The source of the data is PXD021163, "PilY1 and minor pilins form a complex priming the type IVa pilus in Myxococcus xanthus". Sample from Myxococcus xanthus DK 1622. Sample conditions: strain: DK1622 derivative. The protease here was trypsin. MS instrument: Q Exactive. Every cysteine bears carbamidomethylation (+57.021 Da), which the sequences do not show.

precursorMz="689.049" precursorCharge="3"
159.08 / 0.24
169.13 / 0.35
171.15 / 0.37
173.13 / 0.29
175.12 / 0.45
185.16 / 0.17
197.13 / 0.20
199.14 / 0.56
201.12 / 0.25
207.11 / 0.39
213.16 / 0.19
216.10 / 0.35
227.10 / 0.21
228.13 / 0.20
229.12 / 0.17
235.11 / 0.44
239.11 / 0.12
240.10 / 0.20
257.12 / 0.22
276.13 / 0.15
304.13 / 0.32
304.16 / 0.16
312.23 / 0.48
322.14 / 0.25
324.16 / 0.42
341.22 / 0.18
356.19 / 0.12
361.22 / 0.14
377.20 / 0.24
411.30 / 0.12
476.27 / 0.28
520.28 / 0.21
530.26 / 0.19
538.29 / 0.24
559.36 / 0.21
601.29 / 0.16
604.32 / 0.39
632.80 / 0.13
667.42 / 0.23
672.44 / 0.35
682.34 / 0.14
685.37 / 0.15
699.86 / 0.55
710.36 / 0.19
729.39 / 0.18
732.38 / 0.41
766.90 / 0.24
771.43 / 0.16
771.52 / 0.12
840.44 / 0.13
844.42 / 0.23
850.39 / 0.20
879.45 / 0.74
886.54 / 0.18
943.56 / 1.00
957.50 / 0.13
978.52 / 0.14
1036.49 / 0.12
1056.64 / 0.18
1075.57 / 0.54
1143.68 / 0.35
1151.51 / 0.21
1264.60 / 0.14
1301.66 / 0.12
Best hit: VVLVQQPPEPVFQQVAMR (0.99)
PTMs: none
Backbone bonds with an ion: 13 of 17
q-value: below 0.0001
Protein: FHA domain protein (MXAN_6382, Q1CYL7)
Species: Myxococcus xanthus
Observed mass: 2064.125 Da
Order not fixed by the main ion series: P8-E9, A16-M17
Matched peaks: a2 at 171.15 | y1 at 175.12 | b2 at 199.14 | b3 at 312.23 | int(PPE) at 324.16 | int(LVQ) at 341.22 | int(VQQ) at 356.19 | y3 at 377.20 | b4 at 411.30 | y4 at 476.27 | int(PPEPV) at 520.28 | y9++ at 538.29 | y5 at 604.32 | y12++ at 699.86 | y6 at 732.38 | y7 at 879.45 | y8 at 978.52 | y9 at 1075.57 | y11 at 1301.66
Probable co-eluting peptide: QQSFLVVLDSVDDTSKER [z=3] - b2 at 257.12 | y2 at 304.16 | y7 at 850.39 | y9 at 1036.49 | y10 at 1151.51 | y11 at 1264.60